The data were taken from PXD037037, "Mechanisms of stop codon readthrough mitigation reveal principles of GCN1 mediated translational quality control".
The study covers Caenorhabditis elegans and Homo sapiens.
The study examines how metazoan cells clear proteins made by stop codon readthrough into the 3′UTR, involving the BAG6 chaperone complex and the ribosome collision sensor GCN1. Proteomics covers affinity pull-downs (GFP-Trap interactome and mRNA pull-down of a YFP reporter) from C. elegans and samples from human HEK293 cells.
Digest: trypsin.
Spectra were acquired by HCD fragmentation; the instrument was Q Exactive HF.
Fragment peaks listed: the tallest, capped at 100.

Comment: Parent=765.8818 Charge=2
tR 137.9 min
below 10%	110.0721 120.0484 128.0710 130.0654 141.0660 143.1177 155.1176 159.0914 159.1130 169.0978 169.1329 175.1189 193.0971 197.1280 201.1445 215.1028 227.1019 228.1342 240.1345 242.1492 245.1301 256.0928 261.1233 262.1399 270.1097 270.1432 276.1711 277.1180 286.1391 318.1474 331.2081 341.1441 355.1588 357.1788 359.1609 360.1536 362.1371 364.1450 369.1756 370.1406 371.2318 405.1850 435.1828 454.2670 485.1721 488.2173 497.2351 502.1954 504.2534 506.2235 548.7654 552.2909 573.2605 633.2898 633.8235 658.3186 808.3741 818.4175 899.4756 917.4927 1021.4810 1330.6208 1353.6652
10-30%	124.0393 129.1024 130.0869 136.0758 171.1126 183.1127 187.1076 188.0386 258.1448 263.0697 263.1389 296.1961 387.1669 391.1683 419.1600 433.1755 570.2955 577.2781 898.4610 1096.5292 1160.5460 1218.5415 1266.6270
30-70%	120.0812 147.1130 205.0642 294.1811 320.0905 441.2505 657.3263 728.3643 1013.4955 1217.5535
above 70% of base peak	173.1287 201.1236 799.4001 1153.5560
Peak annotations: imm F at 120.0812, y1-H2O at 129.1024, y1-NH3 at 130.0869, internal-IG-CO at 143.1177, y1 at 147.1130, internal-IG at 171.1126, a2 at 173.1287, b2-H2O at 183.1127, internal-DV-CO at 187.1076, b2 at 201.1236, internal-GM[+15.9949] at 205.0642, internal-DV at 215.1028, internal-SIG-H2O at 240.1345, internal-VAA at 242.1492, internal-SIG at 258.1448, internal-M[+15.9949]D at 263.0697, y2-H2O at 276.1711, internal-EF at 277.1180, internal-DVA at 286.1391, y2 at 294.1811, b3-H2O at 296.1961, internal-IGM[+15.9949] at 318.1474, internal-GM[+15.9949]D at 320.0905, internal-DVAA at 357.1788, internal-M[+15.9949]DV at 362.1371, b4 at 371.2318, internal-GM[+15.9949]DV at 419.1600, internal-IGM[+15.9949]D at 433.1755, y3 at 441.2505, b5-CH4SO at 454.2670, y4-H2O at 552.2909, y4 at 570.2955, b6 at 633.2898, y5 at 657.3263, y6 at 728.3643, y7 at 799.4001, y8 at 898.4610, y9 at 1013.4955, y10-CH4SO at 1096.5292, y11-CH4SO at 1153.5560, y10 at 1160.5460, y11 at 1217.5535, y12 at 1330.6208, y13-CH4SO at 1353.6652
First choice: ISIGM[+15.9949]DVAASEFFK (prob. 99%)
Mods: oxidation on M5 | Chemical formula: C69H107N15O22S | Calculated mass: 1529.7436 Da | Mass error: +3.6 ppm | Explained intensity: 74% | Bond coverage: 12 of 13 | From protein: Enolase (enol-1, Q27527) | Location: 240-253 | Neutral mass: 1529.749 Da